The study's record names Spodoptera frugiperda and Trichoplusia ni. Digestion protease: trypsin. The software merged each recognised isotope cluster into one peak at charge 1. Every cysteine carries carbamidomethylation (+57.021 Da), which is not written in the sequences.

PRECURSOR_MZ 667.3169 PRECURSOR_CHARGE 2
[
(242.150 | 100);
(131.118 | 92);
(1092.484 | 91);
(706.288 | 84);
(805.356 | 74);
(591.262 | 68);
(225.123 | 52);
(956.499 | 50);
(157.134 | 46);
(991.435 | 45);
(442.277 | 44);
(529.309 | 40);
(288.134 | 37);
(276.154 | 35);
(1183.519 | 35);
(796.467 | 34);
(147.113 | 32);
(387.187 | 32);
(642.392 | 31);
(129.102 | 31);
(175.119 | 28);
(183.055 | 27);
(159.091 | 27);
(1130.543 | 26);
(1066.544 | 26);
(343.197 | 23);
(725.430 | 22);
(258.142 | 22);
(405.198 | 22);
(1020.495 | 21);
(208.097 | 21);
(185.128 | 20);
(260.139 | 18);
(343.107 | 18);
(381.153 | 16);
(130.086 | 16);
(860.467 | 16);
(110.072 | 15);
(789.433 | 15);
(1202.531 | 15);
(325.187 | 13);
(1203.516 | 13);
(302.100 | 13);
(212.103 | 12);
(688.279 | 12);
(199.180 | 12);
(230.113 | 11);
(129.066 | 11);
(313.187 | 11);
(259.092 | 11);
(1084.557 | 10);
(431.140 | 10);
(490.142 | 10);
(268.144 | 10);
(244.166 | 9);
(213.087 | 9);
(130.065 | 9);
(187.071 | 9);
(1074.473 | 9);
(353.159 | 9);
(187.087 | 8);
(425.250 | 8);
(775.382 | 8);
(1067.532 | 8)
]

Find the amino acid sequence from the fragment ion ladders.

The 2+ precursor ion, m/z 667.3169, has neutral mass 1332.619 Da.

y-ion ladder, read starting at the C-terminus, from H2O plus a proton (19.018):
y1 147.113: +128.095 = K
y2 276.154: +129.041 = E
y3 405.198: +129.044 = E
y ion 591.262: +186.064 = a gap that could be W, or A + D, or E + G
y ion 706.288: +115.026 = D
y ion 805.356: +99.068 = V
y ion 991.435: +186.079 = W
y ion 1092.484: +101.049 = T
Remaining mass between the last y ion and MH+: 241.14 = a gap that could be L/I + Q

b ions in order from the N-terminus, measured from a proton (1.007):
b2 242.150: +241.143 = a gap that could be L/I + Q
b3 343.197: +101.047 = T

These singly charged ions give only part of the sequence: (241.143 Da)TWVD(186.064 Da)EEK.

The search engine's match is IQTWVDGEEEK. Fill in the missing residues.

241.143 Da is IQ, whose residues add up to 241.143.
186.064 Da is GE, whose residues add up to 186.064.
Total: 1332.620 Da calculated, 1332.619 Da from the precursor.

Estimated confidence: firm
Assignments: 129.102 = y1-18 | 130.086 = y1-17 | 147.113 = y1 | 159.091 = imm W | 187.071 = int GE | 212.103 = int QT-18 | 225.123 = b2-17 | 230.113 = int QT | 242.150 = b2 | 258.142 = y2-18 | 259.092 = int EE | 260.139 = int TW-28 | 276.154 = y2 | 288.134 = int TW | 302.100 = int DGE | 325.187 = b3-18 | 343.197 = b3 | 387.187 = y3-18 | 405.198 = y3 | 431.140 = int DGEE | 591.262 = y5 | 688.279 = y6-18 | 706.288 = y6 | 805.356 = y7 | 991.435 = y8 | 1074.473 = y9-18 | 1092.484 = y9 | 1202.531 = y10-18 | 1203.516 = y10-17